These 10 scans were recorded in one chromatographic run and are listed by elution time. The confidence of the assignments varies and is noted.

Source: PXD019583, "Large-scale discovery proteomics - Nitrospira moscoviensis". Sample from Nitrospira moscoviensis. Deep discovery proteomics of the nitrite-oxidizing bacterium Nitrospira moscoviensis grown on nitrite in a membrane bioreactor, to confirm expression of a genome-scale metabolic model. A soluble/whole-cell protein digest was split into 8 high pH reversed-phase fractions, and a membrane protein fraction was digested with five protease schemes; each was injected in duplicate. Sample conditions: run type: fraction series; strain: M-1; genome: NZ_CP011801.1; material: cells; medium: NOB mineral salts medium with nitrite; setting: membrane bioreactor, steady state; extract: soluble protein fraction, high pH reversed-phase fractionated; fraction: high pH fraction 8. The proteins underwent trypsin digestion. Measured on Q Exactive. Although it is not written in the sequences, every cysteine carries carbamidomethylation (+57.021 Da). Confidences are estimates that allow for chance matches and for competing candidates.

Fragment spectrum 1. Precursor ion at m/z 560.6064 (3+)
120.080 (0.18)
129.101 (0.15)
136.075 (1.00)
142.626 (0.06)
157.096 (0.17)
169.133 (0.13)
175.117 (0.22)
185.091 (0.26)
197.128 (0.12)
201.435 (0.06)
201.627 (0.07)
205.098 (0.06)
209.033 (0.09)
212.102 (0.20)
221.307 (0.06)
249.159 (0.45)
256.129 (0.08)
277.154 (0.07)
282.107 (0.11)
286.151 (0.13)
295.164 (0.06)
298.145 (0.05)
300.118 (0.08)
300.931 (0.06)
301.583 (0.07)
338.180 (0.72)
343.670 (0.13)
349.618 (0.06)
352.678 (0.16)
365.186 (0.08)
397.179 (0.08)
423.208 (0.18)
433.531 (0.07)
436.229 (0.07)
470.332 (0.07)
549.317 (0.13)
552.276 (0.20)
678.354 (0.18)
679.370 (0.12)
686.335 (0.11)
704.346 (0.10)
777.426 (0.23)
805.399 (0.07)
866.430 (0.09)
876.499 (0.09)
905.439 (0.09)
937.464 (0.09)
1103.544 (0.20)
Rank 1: YLPSDPTTTHLDYR isolated at M+1
ID confidence: 75%
Lower-ranked matches: something unlisted (confidence 25%)
Measured neutral mass: 1678.797 Da (M+1 peak)
Assigned peaks:
* 175.117 = y1
* 338.180 = y2
* 905.439 = y7
* 1103.544 = y9
* 552.276 = y9++
* 277.154 = b2
* 343.670 = y5-NH3++
* 249.159 = a2
* 157.096 = internal-PS-CO
* 185.091 = internal-PS
* 282.107 = internal-PSD-H2O
* 300.118 = internal-PSD
* 136.075 = Y immonium

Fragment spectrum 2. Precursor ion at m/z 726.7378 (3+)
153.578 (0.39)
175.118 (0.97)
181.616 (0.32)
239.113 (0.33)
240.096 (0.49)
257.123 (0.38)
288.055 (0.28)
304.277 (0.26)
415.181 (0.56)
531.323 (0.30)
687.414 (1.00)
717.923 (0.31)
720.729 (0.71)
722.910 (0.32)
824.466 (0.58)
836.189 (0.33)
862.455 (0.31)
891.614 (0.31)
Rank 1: QQVVDKIESVNLHGVLKDR isolated at M+1
ID confidence: 90%
Lower-ranked matches: none
Calculated monoisotopic mass: 2176.1964 Da
Measured neutral mass: 2177.192 Da (M+1 peak)
Assigned peaks:
* 175.118 = y1
* 531.323 = y4
* 687.414 = y6
* 824.466 = y7
* 257.123 = b2
* 239.113 = b2-H2O
* 240.096 = b2-NH3
* 720.729 = p-NH3+++

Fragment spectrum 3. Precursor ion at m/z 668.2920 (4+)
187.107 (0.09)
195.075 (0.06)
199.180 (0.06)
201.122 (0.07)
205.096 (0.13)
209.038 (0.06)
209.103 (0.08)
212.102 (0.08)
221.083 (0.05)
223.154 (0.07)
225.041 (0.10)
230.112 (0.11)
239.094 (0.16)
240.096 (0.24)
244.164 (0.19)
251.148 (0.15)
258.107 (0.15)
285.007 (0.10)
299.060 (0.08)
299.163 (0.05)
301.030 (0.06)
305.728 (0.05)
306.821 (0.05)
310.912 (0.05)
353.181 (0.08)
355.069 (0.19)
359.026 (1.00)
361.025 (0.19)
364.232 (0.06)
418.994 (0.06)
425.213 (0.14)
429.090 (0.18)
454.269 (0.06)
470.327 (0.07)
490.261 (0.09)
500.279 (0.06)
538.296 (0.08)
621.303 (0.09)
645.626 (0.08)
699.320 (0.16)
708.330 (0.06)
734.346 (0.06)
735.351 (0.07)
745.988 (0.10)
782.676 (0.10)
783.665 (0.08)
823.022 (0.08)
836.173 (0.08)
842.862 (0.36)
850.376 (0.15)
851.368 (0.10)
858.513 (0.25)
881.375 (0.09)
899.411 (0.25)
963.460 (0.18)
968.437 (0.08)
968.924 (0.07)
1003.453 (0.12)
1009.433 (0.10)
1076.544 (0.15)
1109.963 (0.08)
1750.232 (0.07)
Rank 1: GFTQDDAHLFCRPDQMEMEVSR isolated at M+1
ID confidence: 90%
Lower-ranked matches: none
Calculated monoisotopic mass: 2668.1468 Da
Measured neutral mass: 2669.139 Da (M+1 peak)
Assigned peaks:
* 490.261 = y4
* 621.303 = y5
* 881.375 = y7
* 1009.433 = y8
* 842.862 = y13++
* 899.411 = y14++
* 645.626 = y15+++
* 1003.453 = y16++
* 745.988 = y18+++
* 205.096 = b2
* 1109.963 = y18-NH3++

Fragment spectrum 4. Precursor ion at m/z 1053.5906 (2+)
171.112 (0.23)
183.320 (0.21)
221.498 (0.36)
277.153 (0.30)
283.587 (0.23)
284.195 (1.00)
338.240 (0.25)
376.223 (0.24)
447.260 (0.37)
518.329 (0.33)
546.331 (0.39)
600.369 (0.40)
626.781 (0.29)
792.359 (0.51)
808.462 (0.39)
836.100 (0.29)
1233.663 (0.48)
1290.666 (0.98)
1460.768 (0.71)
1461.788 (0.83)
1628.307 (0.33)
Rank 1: GILYVVGIGPGAEAHATPAALK isolated at M+1
ID confidence: 90%
Lower-ranked matches: none
Calculated monoisotopic mass: 2104.1681 Da
Measured neutral mass: 2105.167 Da (M+1 peak)
Assigned peaks:
* 600.369 = y6
* 808.462 = y8
* 1233.663 = y13
* 1290.666 = y14
* 1460.768 = y16
* 171.112 = b2
* 284.195 = b3
* 447.260 = b4
* 546.331 = b5
* 518.329 = a5
* 277.153 = internal-LY
* 376.223 = internal-LYV

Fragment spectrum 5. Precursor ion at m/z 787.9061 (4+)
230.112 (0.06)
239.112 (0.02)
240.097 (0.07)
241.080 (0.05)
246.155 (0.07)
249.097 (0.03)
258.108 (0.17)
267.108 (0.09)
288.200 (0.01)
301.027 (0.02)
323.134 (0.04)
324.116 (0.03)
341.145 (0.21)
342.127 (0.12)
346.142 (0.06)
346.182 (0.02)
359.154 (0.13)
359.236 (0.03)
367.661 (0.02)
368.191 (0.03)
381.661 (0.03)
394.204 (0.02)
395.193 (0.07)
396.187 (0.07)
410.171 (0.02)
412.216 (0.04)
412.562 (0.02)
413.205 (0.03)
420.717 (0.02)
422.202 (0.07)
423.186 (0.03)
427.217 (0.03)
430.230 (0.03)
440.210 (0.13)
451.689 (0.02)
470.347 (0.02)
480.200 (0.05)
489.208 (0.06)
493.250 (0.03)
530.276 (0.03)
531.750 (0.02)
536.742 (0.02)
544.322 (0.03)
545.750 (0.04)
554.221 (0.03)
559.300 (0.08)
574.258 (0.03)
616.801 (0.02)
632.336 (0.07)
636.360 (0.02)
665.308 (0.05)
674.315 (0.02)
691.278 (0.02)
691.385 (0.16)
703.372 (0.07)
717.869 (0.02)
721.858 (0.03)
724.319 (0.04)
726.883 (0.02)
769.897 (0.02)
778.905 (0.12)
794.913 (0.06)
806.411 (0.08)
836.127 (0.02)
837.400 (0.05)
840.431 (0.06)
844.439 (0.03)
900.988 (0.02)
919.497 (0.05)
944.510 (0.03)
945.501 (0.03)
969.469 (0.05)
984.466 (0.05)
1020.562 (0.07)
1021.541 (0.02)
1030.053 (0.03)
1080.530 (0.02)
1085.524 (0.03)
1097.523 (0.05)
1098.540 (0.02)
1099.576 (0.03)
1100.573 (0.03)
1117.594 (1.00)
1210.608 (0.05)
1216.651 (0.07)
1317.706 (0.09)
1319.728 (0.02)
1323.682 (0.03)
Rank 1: HESAEHAGTGLGLSIVHQIIQEHAGTVEAR isolated at M+1
ID confidence: 90%
Lower-ranked matches: none
Calculated monoisotopic mass: 3146.5857 Da
Measured neutral mass: 3147.595 Da (M+1 peak)
Assigned peaks:
* 246.155 = y2
* 632.336 = y6
* 703.372 = y7
* 840.431 = y8
* 420.717 = y8++
* 969.469 = y9
* 1097.523 = y10
* 1210.608 = y11
* 1323.682 = y12
* 794.913 = y14++
* 530.276 = y14+++
* 844.439 = y15++
* 900.988 = y16++
* 944.510 = y17++
* 267.108 = b2
* 554.221 = b5
* 691.278 = b6
* 346.142 = b6++
* 381.661 = b7++
* 410.171 = b8++
* 489.208 = b10++
* 545.750 = b11++
* 574.258 = b12++
* 674.315 = b14++
* 717.869 = y13-NH3++
* 1020.562 = y19-H2O++
* 249.097 = b2-H2O
* 451.689 = b9-H2O++
* 480.200 = b10-H2O++
* 536.742 = b11-H2O++
* 665.308 = b14-H2O++
* 721.858 = b15-H2O++
* 239.112 = a2
* 230.112 = internal-AGT

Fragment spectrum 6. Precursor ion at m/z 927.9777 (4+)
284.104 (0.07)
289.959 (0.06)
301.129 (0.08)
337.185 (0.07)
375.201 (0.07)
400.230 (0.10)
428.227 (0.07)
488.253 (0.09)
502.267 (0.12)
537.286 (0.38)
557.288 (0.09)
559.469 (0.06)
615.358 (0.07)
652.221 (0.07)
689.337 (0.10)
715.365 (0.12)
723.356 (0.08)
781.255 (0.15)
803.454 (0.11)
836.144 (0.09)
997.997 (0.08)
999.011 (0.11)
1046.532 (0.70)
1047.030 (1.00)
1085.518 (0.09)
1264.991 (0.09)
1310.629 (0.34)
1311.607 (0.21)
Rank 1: LKGHVVEEEPDPVLQLPVSAFIPEDFVADPHQR isolated at M+1
ID confidence: 60%
Lower-ranked matches: something unlisted (confidence 40%)
Measured neutral mass: 3707.882 Da (M+1 peak)
Assigned peaks:
* 537.286 = y4
* 723.356 = y6
* 1310.629 = y11
* 715.365 = b13++
* 502.267 = b9-H2O++

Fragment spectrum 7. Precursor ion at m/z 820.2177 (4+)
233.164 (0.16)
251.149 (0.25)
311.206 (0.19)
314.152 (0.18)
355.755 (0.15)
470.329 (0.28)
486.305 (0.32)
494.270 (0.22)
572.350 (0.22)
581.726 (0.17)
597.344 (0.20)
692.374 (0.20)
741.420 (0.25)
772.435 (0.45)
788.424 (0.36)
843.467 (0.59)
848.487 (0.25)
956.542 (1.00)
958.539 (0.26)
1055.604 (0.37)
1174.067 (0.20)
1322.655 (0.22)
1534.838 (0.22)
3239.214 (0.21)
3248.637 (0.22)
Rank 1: AATIHLQLKPGTNVALLN[+0.9840]GLGHVIAAEGLLNR isolated at M+2
ID confidence: 80%
Lower-ranked matches: AATIHLQLKPGTN[+0.9840]VALLNGLGHVIAAEGLLNR isolated at M+2 (confidence 5%)
Measured neutral mass: 3276.842 Da (M+2 peak)
Assigned peaks, assuming the first:
* 572.350 = y5
* 772.435 = y7
* 843.467 = y8
* 956.542 = y9
* 1055.604 = y10
* 1534.838 = y15
* 494.270 = b5
* 848.487 = b8
* 251.149 = internal-IH

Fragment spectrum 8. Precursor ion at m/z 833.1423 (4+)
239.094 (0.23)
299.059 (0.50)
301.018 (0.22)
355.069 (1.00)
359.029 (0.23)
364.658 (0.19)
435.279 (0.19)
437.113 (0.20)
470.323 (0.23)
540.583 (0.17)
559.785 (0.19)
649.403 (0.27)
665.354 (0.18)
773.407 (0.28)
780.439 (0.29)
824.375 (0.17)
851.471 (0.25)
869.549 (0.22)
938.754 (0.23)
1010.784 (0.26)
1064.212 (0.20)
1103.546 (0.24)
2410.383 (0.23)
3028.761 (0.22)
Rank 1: VTVSQMGSFKEVLEEHPMCAGCAMTLFIR isolated at M+1
ID confidence: 60%
Lower-ranked matches: something unlisted (confidence 40%)
Measured neutral mass: 3328.540 Da (M+1 peak)
Assigned peaks:
* 435.279 = y3
* 649.403 = y5
* 780.439 = y6
* 851.471 = y7
* 938.754 = y24+++
* 824.375 = y14-NH3++

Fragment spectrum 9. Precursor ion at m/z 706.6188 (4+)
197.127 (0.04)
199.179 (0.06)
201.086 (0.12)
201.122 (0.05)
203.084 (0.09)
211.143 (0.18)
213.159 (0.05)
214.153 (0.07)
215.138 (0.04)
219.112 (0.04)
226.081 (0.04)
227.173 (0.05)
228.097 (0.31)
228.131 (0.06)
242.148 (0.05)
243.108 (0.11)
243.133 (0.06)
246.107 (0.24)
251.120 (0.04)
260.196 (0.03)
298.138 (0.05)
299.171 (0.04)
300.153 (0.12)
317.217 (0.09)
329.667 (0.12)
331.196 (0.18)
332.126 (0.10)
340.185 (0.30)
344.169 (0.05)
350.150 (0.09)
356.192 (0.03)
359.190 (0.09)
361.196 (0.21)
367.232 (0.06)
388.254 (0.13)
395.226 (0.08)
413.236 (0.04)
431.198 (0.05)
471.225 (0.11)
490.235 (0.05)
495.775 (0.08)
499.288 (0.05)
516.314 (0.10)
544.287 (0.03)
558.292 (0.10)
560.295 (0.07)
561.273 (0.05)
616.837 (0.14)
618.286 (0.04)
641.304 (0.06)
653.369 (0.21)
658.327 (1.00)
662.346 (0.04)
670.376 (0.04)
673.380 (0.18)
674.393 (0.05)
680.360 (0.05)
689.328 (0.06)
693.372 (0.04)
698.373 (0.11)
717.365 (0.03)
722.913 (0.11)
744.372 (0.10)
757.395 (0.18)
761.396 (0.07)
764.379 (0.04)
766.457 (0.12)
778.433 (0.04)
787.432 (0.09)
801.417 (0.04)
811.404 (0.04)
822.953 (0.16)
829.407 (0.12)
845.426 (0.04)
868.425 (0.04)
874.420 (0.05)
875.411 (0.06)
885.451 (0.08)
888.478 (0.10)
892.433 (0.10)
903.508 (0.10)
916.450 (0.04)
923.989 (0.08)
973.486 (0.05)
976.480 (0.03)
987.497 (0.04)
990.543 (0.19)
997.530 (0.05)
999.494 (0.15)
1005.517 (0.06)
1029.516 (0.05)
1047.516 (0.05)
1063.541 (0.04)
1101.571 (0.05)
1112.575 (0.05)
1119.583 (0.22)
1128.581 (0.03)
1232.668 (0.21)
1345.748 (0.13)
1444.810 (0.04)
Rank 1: TSGLPLEMFAMAEVLLESHLHQAGLK isolated at M+1
ID confidence: 99%
Lower-ranked matches: none
Calculated monoisotopic mass: 2821.4507 Da
Measured neutral mass: 2822.446 Da (M+1 peak)
Assigned peaks:
* 260.196 = y2
* 317.217 = y3
* 388.254 = y4
* 516.314 = y5
* 653.369 = y6
* 766.457 = y7
* 903.508 = y8
* 990.543 = y9
* 495.775 = y9++
* 1119.583 = y10
* 560.295 = y10++
* 1232.668 = y11
* 616.837 = y11++
* 1345.748 = y12
* 673.380 = y12++
* 1444.810 = y13
* 722.913 = y13++
* 787.432 = y14++
* 822.953 = y15++
* 888.478 = y16++
* 923.989 = y17++
* 997.530 = y18++
* 246.107 = b3
* 359.190 = b4
* 698.373 = b7
* 829.407 = b8
* 976.480 = b9
* 1047.516 = b10
* 499.288 = y5-NH3
* 1101.571 = y10-H2O
* 778.433 = y14-H2O++
* 228.097 = b3-H2O
* 680.360 = b7-H2O
* 811.404 = b8-H2O
* 331.196 = a4
* 670.376 = a7
* 801.417 = a8
* 199.179 = internal-LL-CO
* 201.086 = internal-AE
* 203.084 = internal-AM
* 211.143 = internal-LP
* 213.159 = internal-VL
* 215.138 = internal-LE-CO
* 219.112 = internal-FA
* 227.173 = internal-LL
* 242.148 = internal-AGL
* 243.133 = internal-LE
* 300.153 = internal-AEV
* 332.126 = internal-MAE
* 340.185 = internal-PLE
* 350.150 = internal-MFA
* 413.236 = internal-AEVL
* 471.225 = internal-PLEM
* 689.328 = internal-PLEMFA

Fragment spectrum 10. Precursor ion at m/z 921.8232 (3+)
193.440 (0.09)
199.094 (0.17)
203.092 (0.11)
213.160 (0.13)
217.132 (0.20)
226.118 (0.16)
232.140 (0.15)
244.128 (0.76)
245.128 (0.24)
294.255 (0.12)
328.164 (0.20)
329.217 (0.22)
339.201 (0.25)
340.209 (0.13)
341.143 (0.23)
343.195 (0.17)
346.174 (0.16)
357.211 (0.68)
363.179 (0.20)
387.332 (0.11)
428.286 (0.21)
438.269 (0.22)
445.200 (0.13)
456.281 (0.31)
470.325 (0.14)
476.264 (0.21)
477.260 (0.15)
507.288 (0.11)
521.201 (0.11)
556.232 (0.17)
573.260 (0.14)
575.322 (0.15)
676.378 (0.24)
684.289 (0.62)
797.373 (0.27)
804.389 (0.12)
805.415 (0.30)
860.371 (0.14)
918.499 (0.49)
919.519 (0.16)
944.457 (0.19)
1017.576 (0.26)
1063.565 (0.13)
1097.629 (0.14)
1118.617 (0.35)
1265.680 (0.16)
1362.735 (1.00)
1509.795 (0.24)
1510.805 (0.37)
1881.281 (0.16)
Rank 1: TAALVPQDSQQIFPFTVLETVLMGR isolated at M+2
ID confidence: 98%
Lower-ranked matches: none
Calculated monoisotopic mass: 2760.4520 Da
Measured neutral mass: 2762.448 Da (M+2 peak)
Assigned peaks:
* 232.140 = y2
* 363.179 = y3
* 476.264 = y4
* 575.322 = y5
* 676.378 = y6
* 805.415 = y7
* 918.499 = y8
* 1017.576 = y9
* 1118.617 = y10
* 1265.680 = y11
* 1362.735 = y12
* 1509.795 = y13
* 244.128 = b3
* 357.211 = b4
* 456.281 = b5
* 226.118 = b3-H2O
* 339.201 = b4-H2O
* 438.269 = b5-H2O
* 329.217 = a4
* 428.286 = a5
* 213.160 = internal-LV
* 217.132 = internal-FP-CO
* 245.128 = internal-FP
* 328.164 = internal-PFT-H2O
* 341.143 = internal-PQD
* 346.174 = internal-PFT
* 556.232 = internal-PQDSQ
* 684.289 = internal-PQDSQQ
* 1510.805 = y13 isotope